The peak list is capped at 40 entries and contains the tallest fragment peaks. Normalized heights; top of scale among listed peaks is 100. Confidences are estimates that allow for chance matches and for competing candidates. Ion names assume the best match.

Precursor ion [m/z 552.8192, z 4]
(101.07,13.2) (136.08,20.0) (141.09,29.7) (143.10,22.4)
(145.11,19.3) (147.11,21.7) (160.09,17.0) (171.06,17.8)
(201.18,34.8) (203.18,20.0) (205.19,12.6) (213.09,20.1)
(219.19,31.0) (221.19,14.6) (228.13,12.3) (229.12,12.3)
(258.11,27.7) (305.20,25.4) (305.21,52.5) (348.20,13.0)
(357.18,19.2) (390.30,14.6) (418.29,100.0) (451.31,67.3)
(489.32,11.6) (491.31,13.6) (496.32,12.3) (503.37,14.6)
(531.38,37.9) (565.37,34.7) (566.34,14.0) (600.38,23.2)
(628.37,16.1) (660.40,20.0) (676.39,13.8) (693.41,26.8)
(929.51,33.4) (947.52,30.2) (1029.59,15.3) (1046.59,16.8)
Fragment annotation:
ion	m/z
imm(Q)	101.07
a1	390.30
b1	418.29
y1	451.31
a2	503.37
b2	531.38
y2	565.37
y3-NH3	676.39
y3	693.41
b6-H2O	929.51
b6	947.52
b7	1046.59
Top candidate: (+304.21)-IIEGTEVVQEIQNK(+304.21) (0.99)
Modified residues: an iTRAQ 8-plex tag on the N-terminus and an iTRAQ 8-plex tag on K14; Formula: C83[13C]14H166N24[15N]2O31; Theoretical neutral mass: 2207.2623 Da; Precursor error: -6.6 ppm; Matched intensity: 41%; Cleavages seen: 7 of 13; Protein match: Phosphoinositide 3-kinase regulatory subunit 4 (Pik3r4, Q8VD65); Protein's organism: Mus musculus; Order not fixed by the main ion series: E3-E6, V8-I11

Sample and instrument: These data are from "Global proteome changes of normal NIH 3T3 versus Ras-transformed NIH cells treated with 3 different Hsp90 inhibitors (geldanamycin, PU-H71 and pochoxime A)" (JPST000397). In terms of species, the sample is from Mus musculus. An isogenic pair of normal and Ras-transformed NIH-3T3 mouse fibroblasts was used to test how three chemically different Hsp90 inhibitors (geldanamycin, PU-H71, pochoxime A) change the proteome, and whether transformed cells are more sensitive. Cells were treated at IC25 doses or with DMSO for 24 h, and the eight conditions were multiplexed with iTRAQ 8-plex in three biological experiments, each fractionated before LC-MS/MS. The sample: material: cultured fibroblast cells; time: 24 h treatment; medium: DMEM with 10% fetal bovine serum; mixed in run: normal NIH-3T3 and Ras-transformed NIH-3T3 cells treated with vehicle (DMSO), geldanamycin, PU-H71 or pochoxime A. Protease used: trypsin. Spectra from TripleTOF 5600.